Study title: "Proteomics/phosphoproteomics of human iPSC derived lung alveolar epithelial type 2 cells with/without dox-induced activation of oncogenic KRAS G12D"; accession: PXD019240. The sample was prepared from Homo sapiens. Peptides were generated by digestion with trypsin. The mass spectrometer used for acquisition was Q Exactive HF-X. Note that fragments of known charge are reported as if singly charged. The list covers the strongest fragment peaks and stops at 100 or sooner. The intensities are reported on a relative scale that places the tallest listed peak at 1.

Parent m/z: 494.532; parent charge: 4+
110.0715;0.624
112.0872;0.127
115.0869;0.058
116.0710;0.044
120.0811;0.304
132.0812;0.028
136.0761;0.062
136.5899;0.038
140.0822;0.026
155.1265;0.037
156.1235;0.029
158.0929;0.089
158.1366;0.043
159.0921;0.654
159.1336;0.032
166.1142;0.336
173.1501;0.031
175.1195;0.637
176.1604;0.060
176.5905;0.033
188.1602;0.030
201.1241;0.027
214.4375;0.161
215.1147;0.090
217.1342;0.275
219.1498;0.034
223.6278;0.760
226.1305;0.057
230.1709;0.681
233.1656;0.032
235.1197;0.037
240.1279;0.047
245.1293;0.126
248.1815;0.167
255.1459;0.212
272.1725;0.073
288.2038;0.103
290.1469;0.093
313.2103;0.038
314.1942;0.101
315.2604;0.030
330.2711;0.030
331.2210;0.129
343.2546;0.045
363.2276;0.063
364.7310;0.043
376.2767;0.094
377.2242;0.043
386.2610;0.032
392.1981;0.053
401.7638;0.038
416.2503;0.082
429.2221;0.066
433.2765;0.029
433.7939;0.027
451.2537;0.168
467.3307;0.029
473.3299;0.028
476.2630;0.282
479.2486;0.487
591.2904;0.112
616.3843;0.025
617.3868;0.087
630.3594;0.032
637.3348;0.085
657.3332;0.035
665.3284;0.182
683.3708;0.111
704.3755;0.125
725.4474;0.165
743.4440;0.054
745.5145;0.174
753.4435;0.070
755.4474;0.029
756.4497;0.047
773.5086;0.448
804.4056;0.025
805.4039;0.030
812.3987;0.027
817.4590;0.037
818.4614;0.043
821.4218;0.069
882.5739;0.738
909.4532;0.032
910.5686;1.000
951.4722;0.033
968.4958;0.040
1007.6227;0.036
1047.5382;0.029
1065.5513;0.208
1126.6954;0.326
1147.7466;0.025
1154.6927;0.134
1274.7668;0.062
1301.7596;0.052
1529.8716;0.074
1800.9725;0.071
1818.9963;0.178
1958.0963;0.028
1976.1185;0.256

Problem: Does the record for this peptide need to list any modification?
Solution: Yes. What should be reported: a TMT 6/10/11-plex tag on the N-terminus and a TMT 6/10/11-plex tag on K2.

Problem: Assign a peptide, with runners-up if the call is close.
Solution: (tmt)-WK(tmt)HPFFLDDRR (high)

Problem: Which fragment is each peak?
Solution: y1 = 175.1195, y2 = 331.2210, y2++ = 166.1142, y3++ = 223.6278, y6 = 821.4218, y7 = 968.4958, y8 = 1065.5513, b1 = 416.2503, b2 = 773.5086, b3 = 910.5686, b4 = 1007.6227, b5 = 1154.6927, b6 = 1301.7596, b8 = 1529.8716, y1-NH3 = 158.0929, y2-H2O = 313.2103, y2-NH3 = 314.1942, y3-NH3 = 429.2221, y3-NH3++ = 215.1147, y5-NH3 = 657.3332, y6-NH3 = 804.4056, y7-NH3 = 951.4722, y8-H2O = 1047.5382, a2 = 745.5145, a3 = 882.5739, a5 = 1126.6954, internal-PF-CO = 217.1342, internal-HP = 235.1197, internal-PF = 245.1293, internal-PFF = 392.1981, Imm-H = 110.0715, Imm-R-NH3 = 112.0872, Imm-F = 120.0811, Imm-W = 159.0921, tag ion = 230.1709

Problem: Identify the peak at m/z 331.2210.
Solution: m/z 331.2210 = y2; the last 2 residues (RR), charge 1+.

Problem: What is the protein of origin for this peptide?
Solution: Acid ceramidase (ASAH1, Q13510), residues 324 to 334.

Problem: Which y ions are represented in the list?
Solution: y1, y2, y3, y6, y7 and y8.

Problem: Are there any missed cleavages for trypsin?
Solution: 2; cleavage was missed after K2 and R10.